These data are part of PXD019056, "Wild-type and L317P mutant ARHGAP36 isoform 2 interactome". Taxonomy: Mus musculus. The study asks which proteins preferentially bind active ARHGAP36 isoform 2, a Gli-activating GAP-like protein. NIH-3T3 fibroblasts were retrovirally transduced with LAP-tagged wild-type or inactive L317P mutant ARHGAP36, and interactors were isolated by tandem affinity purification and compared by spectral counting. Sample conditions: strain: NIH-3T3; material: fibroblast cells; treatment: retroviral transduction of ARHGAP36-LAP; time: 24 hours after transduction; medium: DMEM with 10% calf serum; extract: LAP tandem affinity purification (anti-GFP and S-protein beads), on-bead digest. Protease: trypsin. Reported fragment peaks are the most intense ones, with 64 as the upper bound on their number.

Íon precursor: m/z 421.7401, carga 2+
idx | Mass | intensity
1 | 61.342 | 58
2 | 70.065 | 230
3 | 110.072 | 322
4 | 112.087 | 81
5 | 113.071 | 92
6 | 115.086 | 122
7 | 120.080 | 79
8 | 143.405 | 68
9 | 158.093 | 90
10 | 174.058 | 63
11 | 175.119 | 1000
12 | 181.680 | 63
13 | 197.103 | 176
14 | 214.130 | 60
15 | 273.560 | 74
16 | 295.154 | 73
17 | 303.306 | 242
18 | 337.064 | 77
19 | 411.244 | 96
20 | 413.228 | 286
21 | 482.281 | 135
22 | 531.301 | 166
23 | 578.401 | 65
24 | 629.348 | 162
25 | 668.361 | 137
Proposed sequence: GRFAVHR, near certain, 99%
Mods: none; Formula: C37H59N15O8; Explained intensity: 71%; Observed mass: 841.466 Da; Order not shown by the fragments: G1-R2
Peak annotations:
175.119 → y1
411.244 → y3
482.281 → y4
629.348 → y5
214.130 → b2
531.301 → b5
668.361 → b6
158.093 → y1-NH3
295.154 → y2-NH3
197.103 → b2-NH3
413.228 → precursor-NH3^2+
110.072 → imm. H
112.087 → imm. R-NH3
120.080 → imm. F